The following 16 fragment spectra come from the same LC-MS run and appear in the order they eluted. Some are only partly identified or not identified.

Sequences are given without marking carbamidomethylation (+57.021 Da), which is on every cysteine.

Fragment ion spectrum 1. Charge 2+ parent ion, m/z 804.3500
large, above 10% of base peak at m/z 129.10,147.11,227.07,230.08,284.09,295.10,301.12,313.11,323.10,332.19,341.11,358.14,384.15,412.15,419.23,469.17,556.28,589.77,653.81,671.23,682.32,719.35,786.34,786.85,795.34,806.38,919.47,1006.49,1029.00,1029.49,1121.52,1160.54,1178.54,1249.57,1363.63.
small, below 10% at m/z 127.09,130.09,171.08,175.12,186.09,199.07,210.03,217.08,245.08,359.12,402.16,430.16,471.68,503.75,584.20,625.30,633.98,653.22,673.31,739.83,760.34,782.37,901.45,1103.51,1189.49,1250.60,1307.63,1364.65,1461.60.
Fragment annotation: y1-H2O = 129.10, y1-NH3 = 130.09, y1 = 147.11, GQ internal = 186.09, a2 = 217.08, b2-H2O = 227.07, DGG internal = 230.08, b2 = 245.08, b3-H2O = 284.09, DGGA internal = 301.12, y3 = 332.19, b4-H2O = 341.11, b4 = 359.12, a5 = 402.16, b5-H2O = 412.15, y4 = 419.23, b5 = 430.16, b6-H2O = 469.17, y9++ = 503.75, y5 = 556.28, b7-H2O = 584.20, y11++ = 589.77, y12++ = 625.30, y13++ = 653.81, b8-H2O = 671.23, y14-H2O++ = 673.31, y14++ = 682.32, y6 = 719.35, y15++ = 739.83, parent-H2O++ = 795.34, y7 = 806.38, y8-H2O = 901.45, y8 = 919.47, y9 = 1006.49, y10-H2O = 1103.51, y10 = 1121.52, y11-H2O = 1160.54, y11 = 1178.54, b12 = 1189.49, y12 = 1249.57, y14 = 1363.63, b15 = 1461.60
Peptide candidates: {"EDGGAGDSLSYHSGQK": "near certain, 99%"}

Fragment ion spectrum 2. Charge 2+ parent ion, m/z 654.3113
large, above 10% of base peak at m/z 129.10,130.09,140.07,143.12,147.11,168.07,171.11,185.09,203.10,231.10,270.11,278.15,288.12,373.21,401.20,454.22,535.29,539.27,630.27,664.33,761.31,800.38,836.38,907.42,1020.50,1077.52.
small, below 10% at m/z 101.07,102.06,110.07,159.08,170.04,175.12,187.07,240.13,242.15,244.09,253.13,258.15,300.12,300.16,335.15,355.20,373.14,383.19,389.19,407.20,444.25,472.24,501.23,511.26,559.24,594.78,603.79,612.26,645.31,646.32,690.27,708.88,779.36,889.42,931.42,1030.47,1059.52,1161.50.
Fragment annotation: imm E = 102.06, y1-H2O = 129.10, y1-NH3 = 130.09, GL-CO internal = 143.12, y1 = 147.11, EG-CO internal = 159.08, GL internal = 171.11, EG internal = 187.07, a2 = 203.10, b2 = 231.10, EK-H2O internal = 240.13, GLA internal = 242.15, AGD internal = 244.09, EK internal = 258.15, b3-H2O = 270.11, y2 = 278.15, b3 = 288.12, EGL internal = 300.16, AGDE internal = 373.14, a4 = 373.21, b4-H2O = 383.19, y3-H2O = 389.19, b4 = 401.20, y3 = 407.20, b5 = 472.24, y4 = 535.29, y10++ = 539.27, y11-H2O++ = 594.78, y11++ = 603.79, parent-H2O++ = 645.31, y5-H2O = 646.32, y5 = 664.33, y6 = 779.36, y7 = 836.38, y8-H2O = 889.42, y8 = 907.42, y9 = 1020.50, b10 = 1030.47, y10-H2O = 1059.52, y10 = 1077.52, b11 = 1161.50
Peptide candidates: {"TEGLAGDEKEMK": "near certain, 99%"}

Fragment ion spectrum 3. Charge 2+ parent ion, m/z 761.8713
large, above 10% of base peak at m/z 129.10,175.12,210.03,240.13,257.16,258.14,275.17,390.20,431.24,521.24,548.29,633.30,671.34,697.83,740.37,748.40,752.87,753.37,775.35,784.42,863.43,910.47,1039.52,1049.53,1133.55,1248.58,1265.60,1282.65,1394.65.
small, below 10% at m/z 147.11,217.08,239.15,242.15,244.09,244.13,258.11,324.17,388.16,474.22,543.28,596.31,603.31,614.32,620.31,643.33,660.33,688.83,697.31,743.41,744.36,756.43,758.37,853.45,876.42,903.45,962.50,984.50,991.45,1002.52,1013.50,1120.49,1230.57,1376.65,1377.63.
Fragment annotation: y1-H2O = 129.10, y1 = 147.11, ES internal = 217.08, b2-H2O = 240.13, DQ internal = 244.09, DK internal = 244.13, y2-H2O = 257.16, b2 = 258.14, y2 = 275.17, y3 = 390.20, b4 = 474.22, y4 = 521.24, y5 = 620.31, y11++ = 633.30, b6 = 660.33, b12++ = 688.83, y12++ = 697.83, y6 = 748.40, parent-H2O++ = 752.87, parent-NH3++ = 753.37, b7 = 775.35, y7 = 863.43, b8 = 903.45, y8 = 962.50, b9-H2O = 984.50, b9 = 1002.52, y9 = 1049.53, b10 = 1133.55, b11-H2O = 1230.57, b11 = 1248.58, y11 = 1265.60, b12 = 1376.65, y12-NH3 = 1377.63, y12 = 1394.65
Peptide candidates: {"KESESVDKVMDQK": "near certain, 99%"}

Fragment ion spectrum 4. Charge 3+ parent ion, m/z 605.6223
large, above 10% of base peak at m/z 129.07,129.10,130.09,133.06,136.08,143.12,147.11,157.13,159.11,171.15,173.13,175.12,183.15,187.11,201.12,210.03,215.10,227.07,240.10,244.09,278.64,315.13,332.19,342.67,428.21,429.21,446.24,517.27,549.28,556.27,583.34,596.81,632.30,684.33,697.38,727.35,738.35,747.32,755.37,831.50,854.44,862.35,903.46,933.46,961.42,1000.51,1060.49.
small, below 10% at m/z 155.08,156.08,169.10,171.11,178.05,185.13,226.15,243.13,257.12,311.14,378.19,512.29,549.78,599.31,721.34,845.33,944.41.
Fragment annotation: y1-H2O = 129.10, y1-NH3 = 130.09, AV-CO internal = 143.12, y1 = 147.11, AL-CO internal = 157.13, AV internal = 171.11, AL internal = 185.13, VD-CO internal = 187.11, y2-NH3 = 201.12, VD internal = 215.10, b2-NH3 = 227.07, b2 = 244.09, QQ internal = 257.12, b3 = 315.13, y3 = 332.19, b4 = 428.21, y4-NH3 = 429.21, y4 = 446.24, y5 = 517.27, b5 = 556.27, y6 = 632.30, b6 = 684.33, y7 = 747.32, b7 = 755.37, y8-NH3 = 845.33, b8 = 854.44, y8 = 862.35, y9 = 961.42, y10 = 1060.49
Peptide candidates: {"DQALQQAVVDDDANNAK": "near certain, 99%"}

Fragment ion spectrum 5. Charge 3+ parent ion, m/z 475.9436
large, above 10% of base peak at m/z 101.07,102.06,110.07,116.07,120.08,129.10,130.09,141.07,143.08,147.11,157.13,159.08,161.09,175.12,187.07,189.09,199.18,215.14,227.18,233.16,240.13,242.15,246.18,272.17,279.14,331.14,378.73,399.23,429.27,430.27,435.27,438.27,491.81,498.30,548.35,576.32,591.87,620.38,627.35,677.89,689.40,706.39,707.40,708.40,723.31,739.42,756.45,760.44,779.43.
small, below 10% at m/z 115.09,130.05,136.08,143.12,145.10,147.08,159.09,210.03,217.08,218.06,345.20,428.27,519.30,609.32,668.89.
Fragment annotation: imm Q = 101.07, a2 = 159.08, y1 = 175.12, b2 = 187.07, y2 = 272.17, y6++ = 378.73, y7++ = 435.27, y8++ = 491.81, y9++ = 548.35, y10++ = 591.87, y11++ = 620.38, y12-H2O++ = 668.89, y12++ = 677.89, y6-NH3 = 739.42, y6 = 756.45
Peptide candidates: {"AN(deam)GSLLLTQVRPR": "near certain, 99%"}

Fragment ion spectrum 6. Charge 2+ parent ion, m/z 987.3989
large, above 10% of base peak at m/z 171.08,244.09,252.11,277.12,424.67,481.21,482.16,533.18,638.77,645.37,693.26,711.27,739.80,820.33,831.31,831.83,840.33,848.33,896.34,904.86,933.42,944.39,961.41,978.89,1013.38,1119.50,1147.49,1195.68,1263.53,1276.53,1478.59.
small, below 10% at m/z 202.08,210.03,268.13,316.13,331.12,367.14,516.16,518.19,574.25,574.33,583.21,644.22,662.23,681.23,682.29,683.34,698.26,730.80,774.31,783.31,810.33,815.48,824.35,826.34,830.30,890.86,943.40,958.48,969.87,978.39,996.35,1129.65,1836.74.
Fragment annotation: SN internal = 202.08, NE internal = 244.09, b2 = 252.11, y2-H2O = 277.12, WE internal = 316.13, SNE internal = 331.12, b3 = 367.14, b8++ = 481.21, b4 = 482.16, WESD internal = 518.19, b9++ = 574.25, b5 = 583.21, b10++ = 638.77, y6-NH3 = 681.23, b11++ = 682.29, b6-H2O = 693.26, y6 = 698.26, b6 = 711.27, b12-H2O++ = 730.80, b12++ = 739.80, b13-H2O++ = 774.31, b13++ = 783.31, a7 = 820.33, b14-NH3++ = 831.83, b14++ = 840.33, b7 = 848.33, b15-NH3++ = 896.34, b15++ = 904.86, a8 = 933.42, b8-H2O = 943.40, b8-NH3 = 944.39, b8 = 961.41, parent-H2O++ = 978.39, parent-NH3++ = 978.89, y8-NH3 = 996.35, y8 = 1013.38, b9 = 1147.49, y10 = 1263.53, b10 = 1276.53, b12 = 1478.59, y15 = 1836.74
Peptide candidates: {"HNN(deam)DTQHIWESDSNEF": "very likely, 95%"}

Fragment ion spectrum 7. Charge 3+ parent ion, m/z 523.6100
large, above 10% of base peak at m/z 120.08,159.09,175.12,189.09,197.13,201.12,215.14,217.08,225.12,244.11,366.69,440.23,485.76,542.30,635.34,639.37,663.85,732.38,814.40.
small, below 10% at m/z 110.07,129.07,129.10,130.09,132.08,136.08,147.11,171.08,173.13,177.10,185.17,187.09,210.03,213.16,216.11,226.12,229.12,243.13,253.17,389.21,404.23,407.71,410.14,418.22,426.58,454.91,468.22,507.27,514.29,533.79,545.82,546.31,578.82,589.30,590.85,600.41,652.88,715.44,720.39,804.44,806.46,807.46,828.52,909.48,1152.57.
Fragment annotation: imm W = 159.09, y1 = 175.12, EV-CO internal = 201.12, a2 = 215.14, GW-CO internal = 216.11, b2-H2O = 225.12, PQ internal = 226.12, EV internal = 229.12, b2 = 243.13, GW internal = 244.11, y3 = 389.21, y7++ = 407.71, b4-H2O = 468.22, y8++ = 485.76, y9-NH3++ = 533.79, y9++ = 542.30, y5 = 589.30, y10++ = 635.34, y11++ = 663.85, y12++ = 720.39, y7 = 814.40
Peptide candidates: {"ELGWLRPQAEVDR": "near certain, 99%"}

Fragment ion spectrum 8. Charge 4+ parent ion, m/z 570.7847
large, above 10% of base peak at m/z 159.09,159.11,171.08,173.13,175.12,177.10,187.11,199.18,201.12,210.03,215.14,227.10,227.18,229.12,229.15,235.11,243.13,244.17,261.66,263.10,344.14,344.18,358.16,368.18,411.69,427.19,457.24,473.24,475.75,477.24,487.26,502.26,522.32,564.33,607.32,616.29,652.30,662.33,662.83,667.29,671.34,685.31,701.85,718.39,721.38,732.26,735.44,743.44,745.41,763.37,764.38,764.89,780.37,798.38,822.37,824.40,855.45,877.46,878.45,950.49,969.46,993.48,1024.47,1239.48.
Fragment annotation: imm W = 159.09, y3++ = 159.11, y2-NH3 = 229.15, b8-H2O++ = 368.18, b9-H2O++ = 411.69, b4 = 427.19, b7 = 652.30, y11-H2O++ = 662.33, y11-NH3++ = 662.83, y11++ = 671.34, y6 = 718.39, b9-H2O = 822.37, y7 = 855.45
Peptide candidates: {"TTHSPAGTSVQNMLHWSQAVK": "very likely, 90%"}

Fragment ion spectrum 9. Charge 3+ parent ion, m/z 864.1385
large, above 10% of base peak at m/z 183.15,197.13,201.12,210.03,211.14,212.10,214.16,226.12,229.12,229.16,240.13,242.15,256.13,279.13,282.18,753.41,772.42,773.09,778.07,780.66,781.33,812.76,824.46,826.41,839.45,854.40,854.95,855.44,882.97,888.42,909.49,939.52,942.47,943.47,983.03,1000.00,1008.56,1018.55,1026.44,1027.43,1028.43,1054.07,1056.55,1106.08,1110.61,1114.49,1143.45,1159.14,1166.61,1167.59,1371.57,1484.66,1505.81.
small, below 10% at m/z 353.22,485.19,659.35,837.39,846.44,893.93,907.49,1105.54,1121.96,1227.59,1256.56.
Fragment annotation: b3-H2O = 256.13, PLA internal = 282.18, PLAA internal = 353.22, y23+++ = 773.09, y16++ = 839.45, y17++ = 882.97, y18++ = 939.52, y19++ = 983.03, y20++ = 1018.55, y21++ = 1054.07, y22++ = 1110.61, y23++ = 1159.14
Peptide candidates: {"SSVPLAASISAVSLEVAQPGPSNRPR": "very likely, 90%"}

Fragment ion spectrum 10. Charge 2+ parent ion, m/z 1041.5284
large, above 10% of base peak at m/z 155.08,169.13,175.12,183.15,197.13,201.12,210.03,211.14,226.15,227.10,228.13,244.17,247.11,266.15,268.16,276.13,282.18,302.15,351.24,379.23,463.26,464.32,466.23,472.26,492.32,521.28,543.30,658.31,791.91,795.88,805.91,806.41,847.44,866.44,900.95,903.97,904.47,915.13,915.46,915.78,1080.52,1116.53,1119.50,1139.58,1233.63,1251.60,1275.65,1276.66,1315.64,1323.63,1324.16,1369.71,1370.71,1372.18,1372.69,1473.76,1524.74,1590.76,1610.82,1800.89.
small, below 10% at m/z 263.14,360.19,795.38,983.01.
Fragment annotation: a2 = 183.15, b2 = 211.14, PAP internal = 266.15, LPG internal = 268.16, y2 = 276.13, b3 = 282.18, a4 = 351.24, b4 = 379.23, a5 = 464.32, y4 = 472.26, b5 = 492.32, y7 = 795.38, y15++ = 795.88, b16++ = 805.91, b16++ isotope = 806.41, y17++ = 900.95, b18++ = 903.97, b18++ isotope = 904.47, y10 = 1080.52, b15 = 1473.76, y15 = 1590.76, b16 = 1610.82, y17 = 1800.89
Peptide candidates: {"LPAPLPGLQDGEVEGHPVWA": "very likely, 90%"}

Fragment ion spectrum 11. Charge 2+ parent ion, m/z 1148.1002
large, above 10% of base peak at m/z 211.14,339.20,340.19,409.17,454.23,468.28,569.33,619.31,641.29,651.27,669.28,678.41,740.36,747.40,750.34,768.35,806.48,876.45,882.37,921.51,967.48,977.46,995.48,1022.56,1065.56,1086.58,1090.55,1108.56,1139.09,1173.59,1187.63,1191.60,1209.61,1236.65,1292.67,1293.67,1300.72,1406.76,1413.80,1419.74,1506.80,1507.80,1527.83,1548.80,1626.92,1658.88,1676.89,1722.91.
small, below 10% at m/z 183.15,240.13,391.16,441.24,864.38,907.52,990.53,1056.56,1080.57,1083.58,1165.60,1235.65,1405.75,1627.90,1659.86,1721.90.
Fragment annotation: PL-CO internal = 183.15, PL internal = 211.14, PLQ internal = 339.20, PLE internal = 340.19, y3-H2O = 391.16, y3 = 409.17, TPLE internal = 441.24, PLQN(deam) internal = 454.23, PLEK internal = 468.28, y5 = 619.31, a6 = 641.29, b6-H2O = 651.27, b6 = 669.28, a7 = 740.36, y6 = 747.40, b7-H2O = 750.34, b7 = 768.35, b8-H2O = 864.38, y7 = 876.45, a9 = 967.48, b9-H2O = 977.46, y17++ = 990.53, b9 = 995.48, b19-H2O++ = 1056.56, b19++ = 1065.56, a10 = 1080.57, y19++ = 1083.58, y9 = 1086.58, b10-H2O = 1090.55, b10 = 1108.56, parent-H2O++ = 1139.09, y10 = 1187.63, b11-H2O = 1191.60, b11 = 1209.61, y11 = 1300.72, y12 = 1413.80, b13 = 1419.74, y13 = 1527.83, b14 = 1548.80, y14 = 1626.92, b15-H2O = 1658.88, b15-NH3 = 1659.86, b15 = 1676.89
Peptide candidates: {"ESVTDHVNLITPLEKPLQN(deam)F": "likely, 80%", "ESVTDHVNLITPLEKPLQ(deam)NF": "long shot, 15%"}
Too few site-determining ions to place the modification firmly.

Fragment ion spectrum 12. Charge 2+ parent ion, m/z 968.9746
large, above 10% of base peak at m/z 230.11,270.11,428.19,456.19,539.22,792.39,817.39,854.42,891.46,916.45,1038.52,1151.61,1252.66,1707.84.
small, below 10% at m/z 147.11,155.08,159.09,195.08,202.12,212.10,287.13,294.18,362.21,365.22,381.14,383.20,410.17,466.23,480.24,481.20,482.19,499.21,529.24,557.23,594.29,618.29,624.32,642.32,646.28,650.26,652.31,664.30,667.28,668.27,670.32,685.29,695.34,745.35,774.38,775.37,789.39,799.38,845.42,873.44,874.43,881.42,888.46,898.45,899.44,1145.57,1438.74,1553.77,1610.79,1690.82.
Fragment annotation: y1 = 147.11, PG internal = 155.08, imm W = 159.09, a2 = 202.12, b2-H2O = 212.10, b2 = 230.11, PGD internal = 270.11, y2 = 294.18, TLF internal = 362.21, y3 = 365.22, PGDW internal = 456.19, y4 = 480.24, b5-NH3 = 482.19, b5 = 499.21, PGDWT internal = 557.23, y5 = 594.29, PTNDAF internal = 646.28, b6-H2O = 667.28, b6-NH3 = 668.27, PGDWTL internal = 670.32, b6 = 685.29, y6 = 695.34, y7-H2O = 774.38, y7-NH3 = 775.37, y7 = 792.39, y15-H2O++ = 845.42, y15++ = 854.42, y8-H2O = 873.44, y8-NH3 = 874.43, b8-H2O = 881.42, y8 = 891.46, y9 = 1038.52, b10 = 1145.57, y10 = 1151.61, y11 = 1252.66, y12 = 1438.74, y13 = 1553.77, y14 = 1610.79, y15-NH3 = 1690.82, y15 = 1707.84
Peptide candidates: {"TQPGDWTLFVPTNDAFK": "near certain, 99%"}

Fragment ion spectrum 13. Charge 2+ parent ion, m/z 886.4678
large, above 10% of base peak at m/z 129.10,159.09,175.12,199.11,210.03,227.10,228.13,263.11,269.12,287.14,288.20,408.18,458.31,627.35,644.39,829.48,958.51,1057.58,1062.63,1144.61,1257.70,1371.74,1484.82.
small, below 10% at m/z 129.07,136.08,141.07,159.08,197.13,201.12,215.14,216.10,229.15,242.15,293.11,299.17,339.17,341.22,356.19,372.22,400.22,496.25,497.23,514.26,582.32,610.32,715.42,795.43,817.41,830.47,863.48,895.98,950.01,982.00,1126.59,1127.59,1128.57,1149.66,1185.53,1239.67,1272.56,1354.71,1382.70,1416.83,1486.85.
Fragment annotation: b2-H2O = 141.07, b2 = 159.08, imm W = 159.09, y1 = 175.12, LS internal = 201.12, SQ internal = 216.10, IN internal = 228.13, QI internal = 242.15, b3-H2O = 269.12, b3 = 287.14, y2 = 288.20, INL internal = 341.22, QIN internal = 356.19, a4 = 372.22, b4 = 400.22, y4 = 458.31, b5-H2O = 496.25, b5-NH3 = 497.23, b5 = 514.26, b6-NH3 = 610.32, b6 = 627.35, y5 = 644.39, y6 = 715.42, b8-H2O = 795.43, y7 = 829.48, y8 = 958.51, y9 = 1057.58, y10-H2O = 1126.59, y10-H2O isotope = 1127.59, y10 = 1144.61, y11-H2O = 1239.67, y11 = 1257.70, y12-NH3 = 1354.71, y12 = 1371.74, y13 = 1484.82
Peptide candidates: {"ASQINLSVENAWGILR picked at isotope +1": "very likely, 90%"}

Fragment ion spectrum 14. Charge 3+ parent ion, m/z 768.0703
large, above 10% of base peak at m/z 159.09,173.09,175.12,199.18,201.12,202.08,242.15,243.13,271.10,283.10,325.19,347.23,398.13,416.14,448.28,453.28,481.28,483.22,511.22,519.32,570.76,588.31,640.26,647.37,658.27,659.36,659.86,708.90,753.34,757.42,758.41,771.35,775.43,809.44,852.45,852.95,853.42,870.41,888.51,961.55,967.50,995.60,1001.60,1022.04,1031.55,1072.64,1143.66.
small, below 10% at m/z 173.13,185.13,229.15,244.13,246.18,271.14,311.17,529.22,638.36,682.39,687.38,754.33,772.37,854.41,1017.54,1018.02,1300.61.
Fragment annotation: AT internal = 173.09, TV-CO internal = 173.13, AL internal = 185.13, TV internal = 201.12, SN internal = 202.08, y2-NH3 = 229.15, IQ internal = 242.15, IE internal = 243.13, y2 = 246.18, b3-H2O = 283.10, y3 = 347.23, b4-H2O = 398.13, b4 = 416.14, y4 = 448.28, b5-H2O = 511.22, y5 = 519.32, b5 = 529.22, b6-H2O = 640.26, y6 = 647.37, b6 = 658.27, b7-H2O = 753.34, b7-NH3 = 754.33, y7-H2O = 757.42, y7-NH3 = 758.41, b7 = 771.35, y7 = 775.43, b8 = 870.41, y8 = 888.51, y9 = 1001.60, y10 = 1072.64, y11 = 1143.66, b13 = 1300.61
Peptide candidates: {"EGNDIELVSNSAALIQQATTVK picked at isotope +1": "very likely, 90%"}

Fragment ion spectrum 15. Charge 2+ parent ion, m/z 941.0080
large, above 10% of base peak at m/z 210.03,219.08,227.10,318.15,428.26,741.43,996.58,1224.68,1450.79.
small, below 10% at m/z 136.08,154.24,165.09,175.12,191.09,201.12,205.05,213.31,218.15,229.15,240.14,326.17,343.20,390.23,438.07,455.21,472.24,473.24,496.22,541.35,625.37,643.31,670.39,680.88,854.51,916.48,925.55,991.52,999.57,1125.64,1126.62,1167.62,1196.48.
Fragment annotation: y1 = 175.12, a2 = 191.09, b2 = 219.08, PE internal = 227.10, b3 = 318.15, PEV internal = 326.17, y4 = 428.26, PEVE internal = 455.21, y5 = 541.35, y6 = 670.39, y7 = 741.43, y8 = 854.51, y9 = 925.55, y10 = 996.58, y11 = 1125.64, y14 = 1450.79
Peptide candidates: {"SMVLPEVEAALAEIPGVR": "near certain, 99%"}

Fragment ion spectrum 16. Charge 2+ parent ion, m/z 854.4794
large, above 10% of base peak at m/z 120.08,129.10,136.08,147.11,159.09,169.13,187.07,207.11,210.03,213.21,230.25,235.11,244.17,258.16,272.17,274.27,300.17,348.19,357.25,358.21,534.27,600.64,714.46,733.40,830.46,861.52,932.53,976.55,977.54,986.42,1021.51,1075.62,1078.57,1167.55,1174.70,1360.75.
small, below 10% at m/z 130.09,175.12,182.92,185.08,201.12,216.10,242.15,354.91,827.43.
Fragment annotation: imm F = 120.08, y1-H2O = 129.10, y1-NH3 = 130.09, y1 = 147.11, imm W = 159.09, a2 = 207.11, b2 = 235.11, y2 = 244.17, LW-CO internal = 272.17, LW internal = 300.17, b3 = 348.19, y3 = 357.25, FPL internal = 358.21, b4 = 534.27, y6 = 714.46, y7 = 861.52, y8 = 976.55, y9 = 1075.62, y10 = 1174.70, y11 = 1360.75
Peptide candidates: {"SFLWVVDFPLFLPK": "near certain, 99%"}

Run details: Sample source (organism): Homo sapiens. The data were collected using HCD fragmentation.